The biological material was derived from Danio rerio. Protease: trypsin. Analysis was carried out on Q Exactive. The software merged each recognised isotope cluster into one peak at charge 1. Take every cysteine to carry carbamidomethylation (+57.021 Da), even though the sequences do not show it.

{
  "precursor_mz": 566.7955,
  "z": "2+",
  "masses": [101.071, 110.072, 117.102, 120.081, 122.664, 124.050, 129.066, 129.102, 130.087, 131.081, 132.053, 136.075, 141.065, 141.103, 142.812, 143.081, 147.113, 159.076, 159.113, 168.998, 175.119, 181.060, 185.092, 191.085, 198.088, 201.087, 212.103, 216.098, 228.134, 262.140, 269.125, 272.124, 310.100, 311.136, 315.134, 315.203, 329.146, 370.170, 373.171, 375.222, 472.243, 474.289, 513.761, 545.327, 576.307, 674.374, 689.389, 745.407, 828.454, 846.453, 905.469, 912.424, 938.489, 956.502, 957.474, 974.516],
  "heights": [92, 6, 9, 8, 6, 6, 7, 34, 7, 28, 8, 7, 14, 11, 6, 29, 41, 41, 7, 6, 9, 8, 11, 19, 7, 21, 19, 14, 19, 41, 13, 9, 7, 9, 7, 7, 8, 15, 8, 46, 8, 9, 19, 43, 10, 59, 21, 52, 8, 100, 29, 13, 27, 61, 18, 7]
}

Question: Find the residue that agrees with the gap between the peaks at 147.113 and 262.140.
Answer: A difference of 115.027 is observed; it matches aspartate (D), residue mass 115.027.

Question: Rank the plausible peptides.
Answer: ASQTAEAVLDK
How sure: 0.99

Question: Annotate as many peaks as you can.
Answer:
| m/z | ion |
|---|---|
| 101.07 | immonium Q |
| 129.10 | y1-H2O |
| 130.09 | y1-NH3 |
| 131.08 | a2 |
| 141.07 | b2-H2O |
| 147.11 | y1 |
| 159.08 | b2 |
| 198.09 | SQ-H2O internal |
| 201.09 | AE internal |
| 216.10 | SQ internal |
| 262.14 | y2 |
| 269.13 | b3-H2O |
| 272.12 | AEA internal |
| 370.17 | b4-H2O |
| 373.17 | TAEA internal |
| 375.22 | y3 |
| 474.29 | y4 |
| 545.33 | y5 |
| 674.37 | y6 |
| 745.41 | y7 |
| 828.45 | y8-H2O |
| 846.45 | y8 |
| 956.50 | y9-H2O |
| 957.47 | y9-NH3 |
| 974.52 | y9 |